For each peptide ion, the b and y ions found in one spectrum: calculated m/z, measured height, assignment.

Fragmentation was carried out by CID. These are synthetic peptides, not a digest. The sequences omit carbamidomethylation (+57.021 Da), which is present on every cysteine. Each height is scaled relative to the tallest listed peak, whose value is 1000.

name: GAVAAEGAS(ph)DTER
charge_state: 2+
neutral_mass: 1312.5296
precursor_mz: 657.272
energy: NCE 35
peakList:
  - [228.134, 80, "b3"]
  - [299.171, 160, "b4"]
  - [304.162, 90, "y2"]
  - [370.208, 240, "b5"]
  - [405.209, 140, "y3"]
  - [408.150, 20, "y7(2+)"]
  - [472.671, 60, "y8(2+)"]
  - [499.251, 560, "b6"]
  - [508.190, 20, "y9(2+)"]
  - [520.236, 130, "y4"]
  - [543.709, 980, "y10(2+)"]
  - [556.273, 170, "b7"]
  - [593.243, 240, "y11(2+)"]
  - [627.310, 450, "b8"]
  - [628.761, 190, "y12(2+)"]
  - [687.234, 380, "y5"]
  - [758.272, 210, "y6"]
  - [794.308, 20, "b9"]
  - [815.293, 1000, "y7"]
  - [909.335, 90, "b10"]
  - [944.336, 250, "y8"]
  - [1010.383, 70, "b11"]
  - [1015.373, 330, "y9"]
  - [1086.410, 180, "y10"]
  - [1139.425, 90, "b12"]
  - [1185.478, 130, "y11"]

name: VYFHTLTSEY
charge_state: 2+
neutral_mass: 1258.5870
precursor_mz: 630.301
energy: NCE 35
peakList:
  - [182.081, 140, "y1"]
  - [263.139, 120, "b2"]
  - [311.124, 110, "y2"]
  - [381.203, 10, "b6(2+)"]
  - [398.156, 260, "y3"]
  - [410.207, 20, "b3"]
  - [431.727, 30, "b7(2+)"]
  - [475.243, 30, "b8(2+)"]
  - [499.203, 350, "y4"]
  - [539.764, 870, "b9(2+)"]
  - [547.266, 120, "b4"]
  - [580.767, 40, "y9(2+)"]
  - [612.288, 490, "y5"]
  - [648.314, 50, "b5"]
  - [713.335, 60, "y6"]
  - [761.398, 600, "b6"]
  - [850.394, 60, "y7"]
  - [862.446, 710, "b7"]
  - [949.478, 270, "b8"]
  - [997.463, 410, "y8"]
  - [1078.520, 1000, "b9"]
  - [1160.526, 30, "y9"]

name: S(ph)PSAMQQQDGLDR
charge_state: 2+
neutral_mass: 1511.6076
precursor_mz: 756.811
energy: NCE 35
peakList:
  - [265.058, 80, "b2"]
  - [290.146, 150, "y2"]
  - [352.090, 50, "b3"]
  - [403.230, 30, "y3"]
  - [423.128, 60, "b4"]
  - [460.251, 470, "y4"]
  - [480.231, 90, "y8(2+)"]
  - [545.751, 160, "y9(2+)"]
  - [554.168, 220, "b5"]
  - [575.278, 340, "y5"]
  - [581.269, 210, "y10(2+)"]
  - [624.786, 1000, "y11(2+)"]
  - [673.312, 590, "y12(2+)"]
  - [682.227, 140, "b6"]
  - [703.337, 350, "y6"]
  - [810.285, 80, "b7"]
  - [831.396, 550, "y7"]
  - [938.344, 100, "b8"]
  - [959.454, 540, "y8"]
  - [1053.371, 120, "b9"]
  - [1090.495, 740, "y9"]
  - [1161.532, 380, "y10"]
  - [1223.476, 50, "b11"]
  - [1248.564, 40, "y11"]
  - [1338.503, 140, "b12"]

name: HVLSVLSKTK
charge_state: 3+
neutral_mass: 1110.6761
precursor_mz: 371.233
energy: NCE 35
peakList:
  - [147.113, 20, "y1"]
  - [219.129, 90, "b4(2+)"]
  - [232.147, 100, "y4(2+)"]
  - [237.135, 110, "b2"]
  - [248.160, 60, "y2"]
  - [288.689, 530, "y5(2+)"]
  - [325.205, 40, "b6(2+)"]
  - [338.224, 30, "y6(2+)"]
  - [350.219, 70, "b3"]
  - [376.255, 40, "y3"]
  - [381.740, 20, "y7(2+)"]
  - [432.769, 10, "b8(2+)"]
  - [437.251, 290, "b4"]
  - [438.282, 210, "y8(2+)"]
  - [463.287, 1000, "y4"]
  - [483.293, 50, "b9(2+)"]
  - [487.816, 120, "y9(2+)"]
  - [536.319, 630, "b5"]
  - [576.372, 450, "y5"]
  - [649.403, 60, "b6"]
  - [675.440, 20, "y6"]
  - [762.472, 20, "y7"]

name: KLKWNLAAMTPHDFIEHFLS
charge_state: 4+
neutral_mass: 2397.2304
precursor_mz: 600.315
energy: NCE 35
peakList:
  - [219.134, 75, "y2"]
  - [242.186, 75, "b2"]
  - [352.872, 25, "b9(3+)"]
  - [366.202, 50, "y3"]
  - [370.281, 50, "b3"]
  - [392.247, 125, "b6(2+)"]
  - [414.536, 225, "y10(3+)"]
  - [427.766, 225, "b7(2+)"]
  - [463.285, 75, "b8(2+)"]
  - [464.592, 100, "b12(3+)"]
  - [491.899, 100, "y12(3+)"]
  - [503.261, 325, "y4"]
  - [515.578, 75, "y13(3+)"]
  - [528.805, 75, "b9(2+)"]
  - [539.257, 225, "y14(3+)"]
  - [551.957, 150, "b14(3+)"]
  - [556.361, 150, "b4"]
  - [572.775, 850, "y9(2+)"]
  - [576.952, 75, "y15(3+)"]
  - [579.329, 125, "b10(2+)"]
  - [589.652, 100, "b15(3+)"]
  - [621.301, 225, "y10(2+)"]
  - [627.855, 125, "b11(2+)"]
  - [632.304, 25, "y5"]
  - [632.666, 225, "b16(3+)"]
  - [670.404, 75, "b5"]
  - [671.825, 125, "y11(2+)"]
  - [676.993, 50, "y17(3+)"]
  - [678.352, 500, "b17(3+)"]
  - [696.384, 75, "b12(2+)"]
  - [719.691, 225, "y18(3+)"]
  - [727.375, 725, "b18(3+)"]
  - [737.345, 250, "y12(2+)"]
  - [745.388, 100, "y6"]
  - [753.898, 50, "b13(2+)"]
  - [757.386, 525, "y19(3+)"]
  - [765.070, 175, "b19(3+)"]
  - [772.864, 1000, "y13(2+)"]
  - [783.488, 150, "b6"]
  - [808.382, 750, "y14(2+)"]
  - [827.432, 75, "b14(2+)"]
  - [854.525, 50, "b7"]
  - [864.924, 125, "y15(2+)"]
  - [883.974, 25, "b15(2+)"]
  - [892.456, 100, "y7"]
  - [948.495, 400, "b16(2+)"]
  - [1007.483, 125, "y8"]
  - [1014.985, 25, "y17(2+)"]
  - [1017.025, 75, "b17(2+)"]
  - [1241.595, 25, "y10"]

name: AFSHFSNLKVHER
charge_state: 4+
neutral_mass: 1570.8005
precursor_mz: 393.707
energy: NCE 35
peakList:
  - [219.113, 40, "b2"]
  - [334.696, 30, "y5(2+)"]
  - [339.156, 10, "b6(2+)"]
  - [377.870, 20, "b10(3+)"]
  - [423.556, 60, "b11(3+)"]
  - [441.220, 10, "y3"]
  - [448.259, 10, "y7(2+)"]
  - [452.719, 1000, "b8(2+)"]
  - [491.775, 20, "y8(2+)"]
  - [500.928, 400, "y12(3+)"]
  - [540.289, 10, "y4"]
  - [565.309, 40, "y9(2+)"]
  - [566.301, 30, "b10(2+)"]

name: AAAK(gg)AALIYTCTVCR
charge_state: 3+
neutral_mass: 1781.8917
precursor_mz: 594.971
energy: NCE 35
peakList:
  - [175.119, 50, "y1"]
  - [214.119, 50, "b3"]
  - [228.632, 40, "b4(2+)"]
  - [268.136, 20, "y4(2+)"]
  - [299.669, 30, "b6(2+)"]
  - [335.150, 350, "y2"]
  - [348.152, 120, "y5(2+)"]
  - [356.211, 90, "b7(2+)"]
  - [398.676, 330, "y6(2+)"]
  - [412.753, 300, "b8(2+)"]
  - [434.218, 300, "y3"]
  - [456.257, 240, "b4"]
  - [480.207, 1000, "y7(2+)"]
  - [494.285, 400, "b9(2+)"]
  - [527.294, 330, "b5"]
  - [535.266, 420, "y4"]
  - [536.749, 390, "y8(2+)"]
  - [544.809, 330, "b10(2+)"]
  - [598.331, 40, "b6"]
  - [624.824, 150, "b11(2+)"]
  - [628.810, 100, "y10(2+)"]
  - [664.328, 130, "y11(2+)"]
  - [675.348, 170, "b12(2+)"]
  - [695.296, 530, "y5"]
  - [711.415, 580, "b7"]
  - [724.882, 200, "b13(2+)"]
  - [785.397, 80, "y12(2+)"]
  - [796.344, 540, "y6"]
  - [804.897, 260, "b14(2+)"]
  - [820.916, 230, "y13(2+)"]
  - [824.499, 630, "b8"]
  - [856.435, 20, "y14(2+)"]
  - [959.407, 280, "y7"]
  - [987.562, 170, "b9"]
  - [1072.491, 20, "y8"]
  - [1088.610, 50, "b10"]

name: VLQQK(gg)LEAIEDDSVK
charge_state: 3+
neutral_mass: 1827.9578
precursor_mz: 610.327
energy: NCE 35
peakList:
  - [213.160, 90, "b2"]
  - [246.181, 20, "y2"]
  - [333.213, 50, "y3"]
  - [341.218, 130, "b3"]
  - [346.659, 30, "y6(2+)"]
  - [356.211, 110, "b5(2+)"]
  - [403.201, 130, "y7(2+)"]
  - [412.753, 90, "b6(2+)"]
  - [438.719, 70, "y8(2+)"]
  - [448.240, 100, "y4"]
  - [469.277, 100, "b4"]
  - [477.274, 320, "b7(2+)"]
  - [503.240, 100, "y9(2+)"]
  - [512.793, 680, "b8(2+)"]
  - [559.782, 240, "y10(2+)"]
  - [563.267, 370, "y5"]
  - [569.335, 650, "b9(2+)"]
  - [633.856, 170, "b10(2+)"]
  - [680.851, 150, "y11(2+)"]
  - [691.370, 80, "b11(2+)"]
  - [692.310, 1000, "y6"]
  - [711.415, 120, "b5"]
  - [744.881, 200, "y12(2+)"]
  - [748.883, 70, "b12(2+)"]
  - [792.399, 180, "b13(2+)"]
  - [805.394, 560, "y7"]
  - [808.910, 410, "y13(2+)"]
  - [824.499, 160, "b6"]
  - [841.933, 90, "b14(2+)"]
  - [865.452, 80, "y14(2+)"]
  - [876.431, 440, "y8"]
  - [953.541, 130, "b7"]
  - [1005.474, 150, "y9"]
  - [1024.579, 110, "b8"]
  - [1137.663, 10, "b9"]

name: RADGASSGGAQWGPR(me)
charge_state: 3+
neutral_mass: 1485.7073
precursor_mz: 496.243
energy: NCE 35
peakList:
  - [189.135, 10, "y1"]
  - [265.148, 70, "y4(2+)"]
  - [286.187, 280, "y2"]
  - [329.177, 110, "y5(2+)"]
  - [343.209, 770, "y3"]
  - [351.662, 20, "b8(2+)"]
  - [364.696, 40, "y6(2+)"]
  - [380.173, 80, "b9(2+)"]
  - [393.206, 80, "y7(2+)"]
  - [415.691, 290, "b10(2+)"]
  - [421.717, 110, "y8(2+)"]
  - [465.233, 50, "y9(2+)"]
  - [471.231, 120, "b5"]
  - [479.720, 570, "b11(2+)"]
  - [508.749, 20, "y10(2+)"]
  - [529.288, 450, "y4"]
  - [558.263, 70, "b6"]
  - [572.778, 1000, "y12(2+)"]
  - [601.271, 490, "b13(2+)"]
  - [630.292, 20, "y13(2+)"]
  - [645.295, 50, "b7"]
  - [649.797, 10, "b14(2+)"]
  - [657.347, 200, "y5"]
  - [702.317, 50, "b8"]
  - [728.384, 30, "y6"]
  - [759.338, 70, "b9"]
  - [785.405, 50, "y7"]
  - [830.375, 60, "b10"]
  - [842.427, 20, "y8"]
  - [958.434, 60, "b11"]

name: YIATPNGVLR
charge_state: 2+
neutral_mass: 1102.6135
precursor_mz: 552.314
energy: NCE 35
peakList:
  - [277.155, 340, "b2"]
  - [288.203, 20, "y2"]
  - [328.198, 30, "y6(2+)"]
  - [348.192, 110, "b3"]
  - [378.722, 30, "y7(2+)"]
  - [414.240, 20, "y8(2+)"]
  - [444.293, 10, "y4"]
  - [449.239, 300, "b4"]
  - [655.389, 500, "y6"]
  - [756.436, 200, "y7"]
  - [816.425, 10, "b8"]
  - [827.473, 1000, "y8"]
  - [929.509, 20, "b9"]

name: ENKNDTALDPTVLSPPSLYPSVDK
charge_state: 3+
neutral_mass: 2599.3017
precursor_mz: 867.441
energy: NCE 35
peakList:
  - [301.132, 20, "b5(2+)"]
  - [351.656, 10, "b6(2+)"]
  - [354.682, 20, "y6(2+)"]
  - [361.208, 10, "y3"]
  - [372.188, 10, "b3"]
  - [387.175, 20, "b7(2+)"]
  - [411.224, 30, "y7(2+)"]
  - [443.717, 30, "b8(2+)"]
  - [448.240, 20, "y4"]
  - [454.740, 20, "y8(2+)"]
  - [486.231, 30, "b4"]
  - [501.230, 30, "b9(2+)"]
  - [503.266, 60, "y9(2+)"]
  - [545.293, 250, "y5"]
  - [549.757, 40, "b10(2+)"]
  - [551.793, 960, "y10(2+)"]
  - [595.309, 150, "y11(2+)"]
  - [600.281, 40, "b11(2+)"]
  - [601.258, 30, "b5"]
  - [649.815, 130, "b12(2+)"]
  - [651.851, 50, "y12(2+)"]
  - [701.385, 80, "y13(2+)"]
  - [702.305, 90, "b6"]
  - [706.357, 290, "b13(2+)"]
  - [708.356, 110, "y6"]
  - [749.873, 580, "b14(2+)"]
  - [751.909, 120, "y14(2+)"]
  - [773.342, 110, "b7"]
  - [798.399, 90, "b15(2+)"]
  - [800.435, 330, "y15(2+)"]
  - [821.440, 140, "y7"]
  - [846.926, 350, "b16(2+)"]
  - [857.949, 520, "y16(2+)"]
  - [886.427, 100, "b8"]
  - [890.442, 40, "b17(2+)"]
  - [908.472, 90, "y8"]
  - [914.491, 70, "y17(2+)"]
  - [946.984, 70, "b18(2+)"]
  - [950.009, 10, "y18(2+)"]
  - [1000.533, 100, "y19(2+)"]
  - [1001.453, 200, "b9"]
  - [1005.525, 190, "y9"]
  - [1028.515, 310, "b19(2+)"]
  - [1058.046, 70, "y20(2+)"]
  - [1077.042, 70, "b20(2+)"]
  - [1098.506, 60, "b10"]
  - [1102.578, 1000, "y10"]
  - [1115.068, 90, "y21(2+)"]
  - [1120.558, 60, "b21(2+)"]
  - [1170.092, 130, "b22(2+)"]
  - [1179.115, 60, "y22(2+)"]
  - [1189.610, 400, "y11"]
  - [1199.554, 30, "b11"]
  - [1227.605, 50, "b23(2+)"]
  - [1298.622, 70, "b12"]
  - [1302.694, 170, "y12"]
  - [1401.762, 10, "y13"]
  - [1411.706, 50, "b13"]
  - [1498.738, 170, "b14"]

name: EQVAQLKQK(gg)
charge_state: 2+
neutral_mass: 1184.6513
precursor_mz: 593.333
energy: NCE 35
peakList:
  - [258.108, 200, "b2"]
  - [261.156, 320, "y1"]
  - [357.177, 120, "b3"]
  - [379.730, 20, "y5(2+)"]
  - [389.214, 250, "y2"]
  - [415.248, 70, "y6(2+)"]
  - [428.214, 70, "b4"]
  - [464.782, 150, "y7(2+)"]
  - [517.309, 1000, "y3"]
  - [528.812, 70, "y8(2+)"]
  - [556.273, 310, "b5"]
  - [630.393, 890, "y4"]
  - [669.357, 260, "b6"]
  - [758.452, 530, "y5"]
  - [797.452, 80, "b7"]
  - [829.489, 760, "y6"]
  - [925.510, 230, "b8"]
  - [928.557, 380, "y7"]